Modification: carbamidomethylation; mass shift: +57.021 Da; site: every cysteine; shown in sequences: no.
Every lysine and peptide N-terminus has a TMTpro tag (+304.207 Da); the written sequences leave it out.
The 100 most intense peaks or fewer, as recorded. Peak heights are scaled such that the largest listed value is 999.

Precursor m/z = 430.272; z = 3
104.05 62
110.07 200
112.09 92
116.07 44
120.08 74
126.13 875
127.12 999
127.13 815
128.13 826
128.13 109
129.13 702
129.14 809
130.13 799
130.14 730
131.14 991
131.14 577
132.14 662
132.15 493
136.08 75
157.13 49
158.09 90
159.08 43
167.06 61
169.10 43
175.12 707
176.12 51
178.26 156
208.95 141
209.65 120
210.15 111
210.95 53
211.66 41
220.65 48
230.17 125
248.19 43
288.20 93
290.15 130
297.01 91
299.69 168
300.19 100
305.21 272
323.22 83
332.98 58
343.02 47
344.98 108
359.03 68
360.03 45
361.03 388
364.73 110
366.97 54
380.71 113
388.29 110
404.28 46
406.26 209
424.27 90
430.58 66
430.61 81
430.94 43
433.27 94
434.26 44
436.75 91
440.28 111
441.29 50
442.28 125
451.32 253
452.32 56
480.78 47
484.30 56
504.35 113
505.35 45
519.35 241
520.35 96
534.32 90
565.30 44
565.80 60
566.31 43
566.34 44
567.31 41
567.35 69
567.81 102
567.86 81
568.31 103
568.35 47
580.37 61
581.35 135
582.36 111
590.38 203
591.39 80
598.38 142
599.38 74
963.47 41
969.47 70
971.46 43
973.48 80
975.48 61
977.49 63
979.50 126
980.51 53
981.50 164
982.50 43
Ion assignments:
175.12: y1
598.38: y5
299.69: y5^2
442.28: y8^2
406.26: b1
519.35: b2
590.38: b3
158.09: y1-NH3
484.30: y4-NH3
581.35: y5-NH3
433.27: y8-H2O^2
424.27: parent-H2O^3
112.09: Imm-R-NH3
305.21: whole tag
126.13: reporter
127.12: reporter
127.13: reporter
128.13: reporter
128.13: reporter
129.13: reporter
129.14: reporter
130.13: reporter
130.14: reporter
131.14: reporter
131.14: reporter
132.14: reporter
132.15: reporter
176.12: y1 iso1
300.19: y5^2 iso1
520.35: b2 iso1
591.39: b3 iso1
599.38: y5 iso1
Proposed peptides:
  TLATPAVRR (prob. 95%)
Modifications: only the fixed ones
Elemental formula: C50[13C]7H102N16[15N]2O15
Monoisotopic mass: 1287.7948 Da
Bonds covered: 5 of 8
Protein match: Lipoamide acyltransferase component of branched-chain alpha-keto acid dehydrogenase complex, mitochondrial (Dbt, P53395)
Location: 171-179
Organism: Mus musculus
Observed mass: 1287.794 Da
Stretches of unproven order: P5-R8

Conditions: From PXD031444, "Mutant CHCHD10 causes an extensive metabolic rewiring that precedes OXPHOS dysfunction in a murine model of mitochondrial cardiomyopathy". The sample comes from Mus musculus. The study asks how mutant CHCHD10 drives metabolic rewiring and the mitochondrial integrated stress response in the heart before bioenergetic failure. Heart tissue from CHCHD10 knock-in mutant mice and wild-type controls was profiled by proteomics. Experimental condition: material: heart. The proteins had been digested by trypsin. Acquisition: HCD on Orbitrap Fusion Lumos.